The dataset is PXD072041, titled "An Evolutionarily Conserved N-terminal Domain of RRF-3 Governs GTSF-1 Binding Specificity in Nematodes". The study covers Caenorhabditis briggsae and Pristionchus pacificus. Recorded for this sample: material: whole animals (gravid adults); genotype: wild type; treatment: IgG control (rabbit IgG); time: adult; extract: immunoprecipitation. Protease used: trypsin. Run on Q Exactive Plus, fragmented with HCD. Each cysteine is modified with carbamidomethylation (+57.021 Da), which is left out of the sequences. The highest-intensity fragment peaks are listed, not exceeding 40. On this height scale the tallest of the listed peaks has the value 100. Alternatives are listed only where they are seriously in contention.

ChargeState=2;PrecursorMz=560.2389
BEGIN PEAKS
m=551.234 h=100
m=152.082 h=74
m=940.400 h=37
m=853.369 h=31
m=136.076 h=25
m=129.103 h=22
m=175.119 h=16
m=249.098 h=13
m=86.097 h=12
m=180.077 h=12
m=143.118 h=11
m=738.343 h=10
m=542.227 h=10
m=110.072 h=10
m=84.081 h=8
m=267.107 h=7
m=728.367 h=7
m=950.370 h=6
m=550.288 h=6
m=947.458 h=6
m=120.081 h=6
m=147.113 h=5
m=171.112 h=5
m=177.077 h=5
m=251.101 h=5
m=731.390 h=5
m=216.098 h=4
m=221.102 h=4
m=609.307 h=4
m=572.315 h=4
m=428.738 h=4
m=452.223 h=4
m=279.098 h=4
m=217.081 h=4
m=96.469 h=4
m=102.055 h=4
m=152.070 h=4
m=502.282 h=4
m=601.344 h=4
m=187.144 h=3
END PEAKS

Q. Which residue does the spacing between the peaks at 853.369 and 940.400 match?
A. Gap: 87.031 | Match: serine (S) | Residue mass: 87.032

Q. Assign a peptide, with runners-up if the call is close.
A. [Acetyl]-HSDESAFER
ID confidence: highly likely, 85%

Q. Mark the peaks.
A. 102.055 -> imm E; 110.072 -> imm H; 120.081 -> imm F; 152.082 -> a1; 175.119 -> y1; 180.077 -> b1; 217.081 -> int(ES); 249.098 -> b2-H2O; 267.107 -> b2; 551.234 -> p-H2O²⁺; 738.343 -> y6; 853.369 -> y7; 940.400 -> y8